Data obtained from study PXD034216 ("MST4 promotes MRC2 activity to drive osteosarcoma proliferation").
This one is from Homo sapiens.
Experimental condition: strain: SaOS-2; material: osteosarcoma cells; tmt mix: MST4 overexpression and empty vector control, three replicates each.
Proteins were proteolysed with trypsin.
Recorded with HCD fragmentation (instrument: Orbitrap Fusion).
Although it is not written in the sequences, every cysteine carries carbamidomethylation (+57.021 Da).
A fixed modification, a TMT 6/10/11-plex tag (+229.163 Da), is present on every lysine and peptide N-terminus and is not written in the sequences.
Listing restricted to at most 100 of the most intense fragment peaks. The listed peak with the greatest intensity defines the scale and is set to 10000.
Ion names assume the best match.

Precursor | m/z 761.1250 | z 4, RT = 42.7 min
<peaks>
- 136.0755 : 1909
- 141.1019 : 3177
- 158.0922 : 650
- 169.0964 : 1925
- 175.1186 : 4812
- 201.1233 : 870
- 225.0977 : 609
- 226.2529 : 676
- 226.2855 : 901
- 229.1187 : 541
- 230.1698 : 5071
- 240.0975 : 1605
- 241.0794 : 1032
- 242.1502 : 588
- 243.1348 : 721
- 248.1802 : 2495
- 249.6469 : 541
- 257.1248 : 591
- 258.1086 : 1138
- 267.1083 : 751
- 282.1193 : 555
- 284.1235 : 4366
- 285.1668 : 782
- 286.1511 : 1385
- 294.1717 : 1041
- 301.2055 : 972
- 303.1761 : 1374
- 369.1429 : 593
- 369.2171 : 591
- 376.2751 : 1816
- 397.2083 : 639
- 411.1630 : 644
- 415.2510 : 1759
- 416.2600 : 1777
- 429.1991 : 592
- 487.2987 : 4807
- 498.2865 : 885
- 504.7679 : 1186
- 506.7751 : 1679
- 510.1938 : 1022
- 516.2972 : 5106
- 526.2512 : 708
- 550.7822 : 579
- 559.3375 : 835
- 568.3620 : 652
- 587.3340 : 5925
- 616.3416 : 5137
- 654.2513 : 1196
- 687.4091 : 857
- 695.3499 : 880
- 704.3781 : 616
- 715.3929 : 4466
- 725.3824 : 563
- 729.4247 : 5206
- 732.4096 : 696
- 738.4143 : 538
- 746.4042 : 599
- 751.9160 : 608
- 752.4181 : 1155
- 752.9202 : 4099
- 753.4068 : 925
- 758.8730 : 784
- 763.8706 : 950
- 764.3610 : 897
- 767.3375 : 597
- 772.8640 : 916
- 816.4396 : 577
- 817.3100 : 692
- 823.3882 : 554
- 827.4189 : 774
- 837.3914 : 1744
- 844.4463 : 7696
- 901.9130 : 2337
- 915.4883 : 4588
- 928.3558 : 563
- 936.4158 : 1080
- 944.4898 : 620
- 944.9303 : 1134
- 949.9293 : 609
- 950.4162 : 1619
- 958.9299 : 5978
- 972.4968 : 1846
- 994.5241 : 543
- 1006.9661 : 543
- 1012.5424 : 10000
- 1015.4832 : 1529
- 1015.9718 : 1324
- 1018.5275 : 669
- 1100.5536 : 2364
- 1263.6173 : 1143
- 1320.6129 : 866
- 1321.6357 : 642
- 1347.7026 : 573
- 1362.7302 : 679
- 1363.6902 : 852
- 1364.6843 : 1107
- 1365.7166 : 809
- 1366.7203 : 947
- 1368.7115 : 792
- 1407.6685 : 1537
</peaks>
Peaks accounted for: {"y1 +R": 175.1186, "y2 +Q": 303.1761, "y3 +L": 416.2600, "y4 +A": 487.2987, "y5 +E": 616.3416, "y6 +L": 729.4247, "y8 +AD": 915.4883, "y9 +P": 1012.5424, "y9^2": 506.7751, "y12 +ENL": 1368.7115, "b1 +A": 301.2055, "b2 +N": 415.2510, "b3 +T": 516.2972, "b4 +A": 587.3340, "b5 +Q": 715.3929, "b7 +EQ": 972.4968, "b8 +Q": 1100.5536, "b9 +Y": 1263.6173, "b11 +GS": 1407.6685, "b12^2 +H": 772.8640, "b13^2 +E": 837.3914, "b14^2 +E": 901.9130, "b15^2 +N": 958.9299, "b16^2 +L": 1015.4832, "y1-17": 158.0922, "y2-18": 285.1668, "y2-17": 286.1511, "y9-18": 994.5241, "b3-18": 498.2865, "b12-18^2": 763.8706, "b12-17^2": 764.3610, "b15-18^2": 949.9293, "b15-17^2": 950.4162, "b16-17^2": 1006.9661, "a4": 559.3375, "int(PA-28)": 141.1019, "int(PA)": 169.0964, "int(DL-28)": 201.1233, "int(SH)": 225.0977, "int(DL)": 229.1187, "int(QE-18)": 240.0975, "int(LQ)": 242.1502, "int(LE)": 243.1348, "int(QQ)": 257.1248, "int(QE)": 258.1086, "int(HE)": 267.1083, "int(GSH)": 282.1193, "int(PAD)": 284.1235, "int(LPAD)": 397.2083, "int(GSHE)": 411.1630, "int(ADLE)": 429.1991, "int(HEEN)": 510.1938, "int(PADLE)": 526.2512, "immonium Y": 136.0755, "whole tag": 230.1698}
Peptide matches:
  ANTAQEQQYGSHEENLPADLEALQR [99%]
Precursor error: +0.7 ppm
Bonds covered: 21 of 24
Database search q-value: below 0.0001
From protein: Gap junction gamma-1 protein (GJC1, P36383)
Position in protein: 316-340
Protein's organism: Homo sapiens
Neutral mass: 3040.471 Da
Stretches of unproven order: E6-Q7, G10-S11, A18-D19